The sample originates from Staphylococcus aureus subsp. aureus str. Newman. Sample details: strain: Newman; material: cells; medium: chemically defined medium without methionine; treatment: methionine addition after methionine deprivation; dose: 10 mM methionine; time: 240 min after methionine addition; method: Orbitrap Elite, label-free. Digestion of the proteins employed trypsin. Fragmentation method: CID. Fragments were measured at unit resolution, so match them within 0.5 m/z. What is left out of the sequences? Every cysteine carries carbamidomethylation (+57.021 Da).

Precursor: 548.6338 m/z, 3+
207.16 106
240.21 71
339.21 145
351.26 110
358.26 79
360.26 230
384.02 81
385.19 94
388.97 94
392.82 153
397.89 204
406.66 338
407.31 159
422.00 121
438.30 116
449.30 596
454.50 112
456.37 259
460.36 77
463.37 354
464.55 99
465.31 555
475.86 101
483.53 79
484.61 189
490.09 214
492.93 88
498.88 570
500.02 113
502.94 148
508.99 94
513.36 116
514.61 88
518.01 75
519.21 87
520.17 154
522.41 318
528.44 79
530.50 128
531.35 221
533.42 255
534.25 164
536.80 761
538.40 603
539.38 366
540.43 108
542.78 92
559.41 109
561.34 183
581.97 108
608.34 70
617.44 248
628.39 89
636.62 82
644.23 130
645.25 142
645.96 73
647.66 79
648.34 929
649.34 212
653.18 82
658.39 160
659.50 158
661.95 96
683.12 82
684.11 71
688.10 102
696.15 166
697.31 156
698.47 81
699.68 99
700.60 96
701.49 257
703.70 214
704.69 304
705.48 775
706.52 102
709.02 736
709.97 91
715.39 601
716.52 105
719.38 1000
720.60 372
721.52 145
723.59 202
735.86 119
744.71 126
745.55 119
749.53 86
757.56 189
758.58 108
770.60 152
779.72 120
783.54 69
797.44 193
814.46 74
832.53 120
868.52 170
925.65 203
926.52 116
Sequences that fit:
* KLLTGDSPLASN[Deamidated]ELGK, 95%
Mods: deamidation on N12
Calculated mass: 1642.8778 Da
Error: +1.1 ppm
Matched intensity: 32%
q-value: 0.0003
Precursor neutral mass: 1642.880 Da
Residues the ladder does not order: K1-L3, N12-K16
Ions assigned: 719.38 (y7) | 648.34 (y6) | 715.39 (b7) | 498.88 (b10^2) | 465.31 (y9^2) | 463.37 (b9^2) | 406.66 (b8^2) | 456.37 (b4) | 649.34 (y6 isotope) | 925.65 (b9) | 561.34 (y5) | 645.25 (y13^2) | 832.53 (y8) | 438.30 (b4-H2O) | 513.36 (b5) | 926.52 (b9 isotope) | 716.52 (b7 isotope) | 508.99 (y10^2) | 628.39 (b6) | 749.53 (b15^2 or y15-H2O^2) | 358.26 (b7^2) | 814.46 (y8-H2O)